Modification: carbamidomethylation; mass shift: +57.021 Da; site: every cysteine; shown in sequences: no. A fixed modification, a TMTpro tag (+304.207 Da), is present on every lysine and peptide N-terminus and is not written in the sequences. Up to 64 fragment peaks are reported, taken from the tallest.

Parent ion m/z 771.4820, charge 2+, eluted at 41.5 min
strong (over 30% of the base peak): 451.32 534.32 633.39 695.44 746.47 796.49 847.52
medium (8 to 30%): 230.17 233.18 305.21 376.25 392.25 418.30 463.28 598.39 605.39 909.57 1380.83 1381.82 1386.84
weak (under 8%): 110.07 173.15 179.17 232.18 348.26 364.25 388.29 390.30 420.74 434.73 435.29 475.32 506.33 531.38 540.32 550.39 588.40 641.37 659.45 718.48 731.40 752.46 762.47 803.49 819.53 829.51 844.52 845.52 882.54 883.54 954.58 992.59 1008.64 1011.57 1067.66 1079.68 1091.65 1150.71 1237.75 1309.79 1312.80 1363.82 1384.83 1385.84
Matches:
* SAAVITPFK, probability 99%
Modified residues: only the fixed ones; Formula: C60[13C]14H122N12[15N]4O18; Calculated mass: 1540.9474 Da; Backbone bonds with an ion: 8 of 8
Peak assignments: 451.32 = y1 +K | 598.39 = y2 +F | 695.44 = y3 +P | 796.49 = y4 +T | 909.57 = y5 +I | 1008.64 = y6 +V | 1079.68 = y7 +A | 1150.71 = y8 +A | 392.25 = b1 +S | 463.28 = b2 +A | 534.32 = b3 +A | 633.39 = b4 +V | 746.47 = b5 +I | 847.52 = b6 +T | 1091.65 = b8 +PF | 829.51 = b6-H2O | 364.25 = a1 | 435.29 = a2 | 506.33 = a3 | 605.39 = a4 | 718.48 = a5 | 819.53 = a6 | 762.47 = parent-H2O++ | 305.21 = cleaved tag

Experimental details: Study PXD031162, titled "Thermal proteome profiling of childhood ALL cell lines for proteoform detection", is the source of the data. organism=Homo sapiens. Experimental condition: material: cells; health: childhood B cell precursor acute lymphoblastic leukemia; extract: soluble protein after heat treatment; fraction: 56. Protein digestion was performed with trypsin. The instrument in this experiment was Q Exactive HF; ions were fragmented by HCD.